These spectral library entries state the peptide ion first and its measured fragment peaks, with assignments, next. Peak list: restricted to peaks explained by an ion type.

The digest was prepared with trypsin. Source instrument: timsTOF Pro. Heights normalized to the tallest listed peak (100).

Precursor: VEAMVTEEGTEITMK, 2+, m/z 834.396
229.115   6.5 (b2)
300.153   42.6 (b3)
403.199   13.9 (a4)
413.184   5.4 (b4-H2O)
431.192   44.9 (b4)
492.286   9.5 (y4)
502.267   9.7 (a5)
530.260   20.7 (b5)
621.324   5.6 (y5)
631.300   4.9 (b6)
722.376   7.3 (y6)
760.353   4.2 (b7)
779.392   25.8 (y7)
825.884   42.8 (parent-NH3^2)
889.388   10.4 (b8)
908.434   28.5 (y8)
1037.477   28.1 (y9)
1138.526   100.0 (y10)
1219.584   4.4 (y11-H2O)
1237.599   13.8 (y11)
1368.639   4.6 (y12)
1439.670   12.9 (y13)
Conf.: high